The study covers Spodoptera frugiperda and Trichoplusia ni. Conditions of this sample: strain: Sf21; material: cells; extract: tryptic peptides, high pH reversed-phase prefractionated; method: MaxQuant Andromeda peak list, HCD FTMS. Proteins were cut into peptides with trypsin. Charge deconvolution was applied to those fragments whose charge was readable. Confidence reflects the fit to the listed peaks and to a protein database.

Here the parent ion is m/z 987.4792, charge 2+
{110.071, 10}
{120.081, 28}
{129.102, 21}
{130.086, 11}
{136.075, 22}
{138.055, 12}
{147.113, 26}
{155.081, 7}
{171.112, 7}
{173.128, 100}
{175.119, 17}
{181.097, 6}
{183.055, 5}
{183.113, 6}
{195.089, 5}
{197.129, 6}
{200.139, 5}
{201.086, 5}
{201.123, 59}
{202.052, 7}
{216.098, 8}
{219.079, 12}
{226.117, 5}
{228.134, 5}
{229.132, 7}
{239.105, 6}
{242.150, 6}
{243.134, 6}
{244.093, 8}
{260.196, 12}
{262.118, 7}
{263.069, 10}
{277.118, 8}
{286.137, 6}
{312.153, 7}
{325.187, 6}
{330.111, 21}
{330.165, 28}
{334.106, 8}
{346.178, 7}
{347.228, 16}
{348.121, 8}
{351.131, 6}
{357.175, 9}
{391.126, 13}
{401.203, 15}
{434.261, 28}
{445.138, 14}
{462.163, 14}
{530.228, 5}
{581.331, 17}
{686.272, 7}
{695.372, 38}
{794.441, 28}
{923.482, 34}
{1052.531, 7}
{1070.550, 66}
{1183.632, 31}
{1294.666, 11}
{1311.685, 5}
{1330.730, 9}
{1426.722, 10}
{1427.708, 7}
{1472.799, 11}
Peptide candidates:
1. SIEAM(ox)DQLFEVNFSSLK	almost certain
Formula: C87H136N20O30S; Calculated mass: 1972.9452 Da; Intensity explained: 79%; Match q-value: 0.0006; Neutral mass: 1972.944 Da
Annotation:
147.113 → y1
260.196 → y2
347.228 → y3
434.261 → y4
581.331 → y5
695.372 → y6
794.441 → y7
923.482 → y8
1070.550 → y9
1183.632 → y10
1311.685 → y11
1426.722 → y12
201.123 → b2
330.165 → b3
401.203 → b4
129.102 → y1-H2O
130.086 → y1-NH3
1052.531 → y9-H2O
1294.666 → y11-NH3
183.113 → b2-H2O
312.153 → b3-H2O
530.228 → b5-H2O
173.128 → a2
201.086 → internal EA
216.098 → internal DQ-CO
219.079 → internal AM(ox)
242.150 → internal QL
243.134 → internal IE
244.093 → internal DQ
262.118 → internal NF
263.069 → internal M(ox)D
277.118 → internal FE
330.111 → internal EAM(ox)-H2O
334.106 → internal AM(ox)D
348.121 → internal EAM(ox)
357.175 → internal DQL
391.126 → internal M(ox)DQ
462.163 → internal AM(ox)DQ
120.081 → imm. F